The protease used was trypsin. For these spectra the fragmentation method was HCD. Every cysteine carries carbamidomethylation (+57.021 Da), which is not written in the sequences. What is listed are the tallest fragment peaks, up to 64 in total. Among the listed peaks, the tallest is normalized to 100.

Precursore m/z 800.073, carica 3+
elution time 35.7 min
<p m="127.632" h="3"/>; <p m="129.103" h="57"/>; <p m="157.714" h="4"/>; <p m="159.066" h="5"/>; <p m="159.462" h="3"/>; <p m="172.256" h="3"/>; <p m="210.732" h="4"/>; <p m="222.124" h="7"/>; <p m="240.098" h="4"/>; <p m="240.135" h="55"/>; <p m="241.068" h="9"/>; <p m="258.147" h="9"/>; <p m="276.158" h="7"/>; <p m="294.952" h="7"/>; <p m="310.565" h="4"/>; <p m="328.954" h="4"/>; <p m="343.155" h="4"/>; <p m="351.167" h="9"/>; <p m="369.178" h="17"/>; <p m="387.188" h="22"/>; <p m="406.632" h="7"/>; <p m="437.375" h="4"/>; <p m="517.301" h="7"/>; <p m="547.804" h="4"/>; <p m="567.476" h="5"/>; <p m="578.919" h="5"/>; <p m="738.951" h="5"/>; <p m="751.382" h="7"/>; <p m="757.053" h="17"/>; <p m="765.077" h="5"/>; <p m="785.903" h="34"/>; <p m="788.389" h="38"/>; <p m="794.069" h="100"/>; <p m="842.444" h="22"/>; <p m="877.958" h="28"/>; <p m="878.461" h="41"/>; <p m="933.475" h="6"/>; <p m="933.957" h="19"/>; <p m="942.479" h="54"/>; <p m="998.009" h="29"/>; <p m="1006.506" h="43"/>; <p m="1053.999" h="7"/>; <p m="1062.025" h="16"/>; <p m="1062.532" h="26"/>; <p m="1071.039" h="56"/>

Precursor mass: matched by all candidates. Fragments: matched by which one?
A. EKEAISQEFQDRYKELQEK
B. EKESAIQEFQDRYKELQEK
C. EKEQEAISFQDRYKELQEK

C
b and y ions that find a matching peak: 8 for A, 8 for B and 12 for C.

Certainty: 0.99
Assignments: precursor-H2O^3 (794.069), y1-H2O (129.103), y17^2 (1071.039), b2-H2O (240.135), y15^2 (942.479), y16^2 (1006.506), y14^2 iso1 (878.461), y12^2 (785.903), b16^2 (998.009), y14^2 (877.958), y17-NH3^2 (1062.532), y13^2 (842.444), b3 (387.188), y15-NH3^2 (933.957), y18^3 (757.053), b3-H2O (369.178), b17^2 (1062.025), b2 (258.147), y4 (517.301), y2 (276.158), y15-H2O^2 (933.475)